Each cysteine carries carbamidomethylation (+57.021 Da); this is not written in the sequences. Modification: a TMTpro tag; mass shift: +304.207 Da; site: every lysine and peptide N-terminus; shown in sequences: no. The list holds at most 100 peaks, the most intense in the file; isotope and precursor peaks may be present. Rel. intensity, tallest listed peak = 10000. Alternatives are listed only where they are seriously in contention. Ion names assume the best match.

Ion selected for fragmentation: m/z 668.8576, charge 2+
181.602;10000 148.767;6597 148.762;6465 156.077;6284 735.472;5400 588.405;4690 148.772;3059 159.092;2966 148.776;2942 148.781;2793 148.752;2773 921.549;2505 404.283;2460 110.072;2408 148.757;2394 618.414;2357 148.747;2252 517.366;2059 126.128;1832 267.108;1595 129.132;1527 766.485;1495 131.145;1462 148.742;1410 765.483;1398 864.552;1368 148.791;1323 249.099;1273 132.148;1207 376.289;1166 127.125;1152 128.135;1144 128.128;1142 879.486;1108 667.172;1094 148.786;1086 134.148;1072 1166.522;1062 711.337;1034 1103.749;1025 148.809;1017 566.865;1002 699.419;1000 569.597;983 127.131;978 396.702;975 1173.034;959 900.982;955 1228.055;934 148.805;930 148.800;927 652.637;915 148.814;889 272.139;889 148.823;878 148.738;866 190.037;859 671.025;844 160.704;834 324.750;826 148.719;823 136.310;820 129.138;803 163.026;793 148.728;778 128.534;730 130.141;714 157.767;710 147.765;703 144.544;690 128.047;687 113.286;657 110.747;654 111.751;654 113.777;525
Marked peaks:
- y1 +H, 156.077
- b1 +V, 404.283
- b2 +I, 517.366
- b3 +A, 588.405
- b4 +F, 735.472
- b5 +W, 921.549
- y2-H2O, 267.108
- a1, 376.289
- imm. H, 110.072
- imm. W, 159.092
- tag reporter, 126.128
- tag reporter, 127.125
- tag reporter, 127.131
- tag reporter, 128.128
- tag reporter, 128.135
- tag reporter, 129.132
- tag reporter, 129.138
- tag reporter, 130.141
- tag reporter, 131.145
- tag reporter, 132.148
- tag reporter, 134.148
Sequence: VIAFWMEH
Posterior probability: 0.99
Modified residues: only the fixed ones | Formula: C58[13C]7H94N12[15N]2O14S | Intensity explained: 35% | Source protein: N-acylglucosamine 2-epimerase (Renbp, P82343) | Protein positions: 22-29 | Organism: Mus musculus | Neutral mass: 1335.701 Da | Cleavage: one end was not made by the enzyme

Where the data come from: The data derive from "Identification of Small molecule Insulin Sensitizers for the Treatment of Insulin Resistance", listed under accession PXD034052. The biological source of the sample is Mus musculus. Sample details: multiplex: pooled TMTpro-16plex channels of mixed experimental conditions. Peptides were produced with trypsin as the protease. MS2 spectra: HCD, acquired on Orbitrap Eclipse.